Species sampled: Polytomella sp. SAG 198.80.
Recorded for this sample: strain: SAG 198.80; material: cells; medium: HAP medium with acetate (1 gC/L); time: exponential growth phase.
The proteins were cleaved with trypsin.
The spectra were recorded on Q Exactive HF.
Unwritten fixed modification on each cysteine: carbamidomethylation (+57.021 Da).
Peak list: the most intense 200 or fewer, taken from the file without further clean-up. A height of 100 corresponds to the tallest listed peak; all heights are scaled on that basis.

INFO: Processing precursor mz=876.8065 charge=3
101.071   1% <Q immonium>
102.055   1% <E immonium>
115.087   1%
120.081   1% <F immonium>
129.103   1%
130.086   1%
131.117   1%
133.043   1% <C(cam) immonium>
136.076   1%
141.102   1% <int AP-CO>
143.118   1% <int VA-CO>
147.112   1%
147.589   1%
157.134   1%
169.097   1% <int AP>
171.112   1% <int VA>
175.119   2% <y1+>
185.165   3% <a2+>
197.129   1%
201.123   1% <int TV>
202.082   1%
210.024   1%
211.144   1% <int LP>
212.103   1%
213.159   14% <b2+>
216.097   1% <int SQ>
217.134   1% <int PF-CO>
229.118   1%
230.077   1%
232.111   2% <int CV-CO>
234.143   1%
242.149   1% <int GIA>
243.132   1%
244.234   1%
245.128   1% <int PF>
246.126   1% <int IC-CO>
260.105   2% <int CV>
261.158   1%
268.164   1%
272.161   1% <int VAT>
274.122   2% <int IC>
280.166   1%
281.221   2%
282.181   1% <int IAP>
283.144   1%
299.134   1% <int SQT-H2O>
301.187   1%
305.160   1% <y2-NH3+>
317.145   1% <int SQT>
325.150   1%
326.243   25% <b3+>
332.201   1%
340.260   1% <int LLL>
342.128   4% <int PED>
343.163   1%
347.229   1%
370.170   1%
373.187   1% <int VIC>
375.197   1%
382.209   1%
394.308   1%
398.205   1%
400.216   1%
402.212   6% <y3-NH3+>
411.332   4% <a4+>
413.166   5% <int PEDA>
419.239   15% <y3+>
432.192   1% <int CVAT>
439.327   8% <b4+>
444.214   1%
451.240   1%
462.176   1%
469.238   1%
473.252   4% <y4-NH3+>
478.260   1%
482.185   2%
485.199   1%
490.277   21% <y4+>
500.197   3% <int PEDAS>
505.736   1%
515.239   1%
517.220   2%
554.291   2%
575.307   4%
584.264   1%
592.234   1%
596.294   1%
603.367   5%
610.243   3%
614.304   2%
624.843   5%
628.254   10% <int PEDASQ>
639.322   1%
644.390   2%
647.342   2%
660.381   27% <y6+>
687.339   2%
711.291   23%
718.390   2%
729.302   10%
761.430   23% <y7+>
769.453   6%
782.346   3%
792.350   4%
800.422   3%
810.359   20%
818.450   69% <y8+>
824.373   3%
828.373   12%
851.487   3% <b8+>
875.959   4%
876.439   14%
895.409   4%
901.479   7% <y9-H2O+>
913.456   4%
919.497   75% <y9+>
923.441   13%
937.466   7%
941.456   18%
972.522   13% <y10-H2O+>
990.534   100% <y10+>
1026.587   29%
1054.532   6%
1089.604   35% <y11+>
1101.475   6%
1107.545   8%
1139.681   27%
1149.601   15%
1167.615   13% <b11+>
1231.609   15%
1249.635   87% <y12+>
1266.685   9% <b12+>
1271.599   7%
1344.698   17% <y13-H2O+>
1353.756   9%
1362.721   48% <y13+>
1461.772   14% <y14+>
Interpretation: VLLLPEDASQTVICVATGTGIAPFR (0.99)
Theoretical neutral mass: 2627.3993 Da
Mass error: -0.6 ppm
Share of listed intensity explained: 67%
Protein match: ferredoxin--NADP(+) reductase (PPAR00522_LOCUS18055, A0A7S0YNY5)
Protein positions: 189-213
Observed mass: 2627.398 Da
Residues the ladder does not order: V1-L2, P5-A8, S9-T11, G20-I21, P23-F24